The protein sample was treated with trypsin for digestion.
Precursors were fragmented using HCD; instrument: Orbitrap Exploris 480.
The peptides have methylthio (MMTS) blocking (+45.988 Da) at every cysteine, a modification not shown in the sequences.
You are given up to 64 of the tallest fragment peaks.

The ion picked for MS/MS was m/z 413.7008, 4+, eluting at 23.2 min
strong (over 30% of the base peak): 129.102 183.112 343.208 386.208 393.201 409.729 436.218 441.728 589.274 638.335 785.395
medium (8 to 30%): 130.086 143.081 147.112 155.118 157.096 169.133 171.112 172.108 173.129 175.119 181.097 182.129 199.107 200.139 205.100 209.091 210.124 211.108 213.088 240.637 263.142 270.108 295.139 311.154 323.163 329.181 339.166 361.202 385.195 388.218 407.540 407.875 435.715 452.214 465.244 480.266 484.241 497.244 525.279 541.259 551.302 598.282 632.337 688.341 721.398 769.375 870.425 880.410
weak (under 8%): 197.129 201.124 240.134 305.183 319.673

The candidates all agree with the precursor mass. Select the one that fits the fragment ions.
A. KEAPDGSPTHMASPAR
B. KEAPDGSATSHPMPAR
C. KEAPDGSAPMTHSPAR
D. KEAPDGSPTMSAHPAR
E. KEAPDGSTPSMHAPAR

Selected: D, KEAPDGSPTMSAHPAR. Matching b and y ions: 12 for A, 8 for B, 8 for C, 17 for D and 11 for E.

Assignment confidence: almost certain, 99%
Fragment matches: 343.208 y3 | 638.335 y6 | 769.375 y7 | 329.181 b3 | 480.266 y4 | 598.282 b6 | 870.425 y8 | 551.302 y5 | 175.119 y1 | 385.195 y7^2+ | 435.715 y8^2+ | 323.163 y9^3+ | 484.241 y9^2+ | 541.259 b5 | 270.108 internal PDG | 240.637 y4^2+ | 172.108 y3^2+ | 319.673 y6^2+ | 240.134 b2-18
Likely interfering peptide: QVEPPVHM[Oxidation]SAK [z=3] - 147.112 y1 | 305.183 y3 | 452.214 y4 | 589.274 y5 | 688.341 y6 | 785.395 y7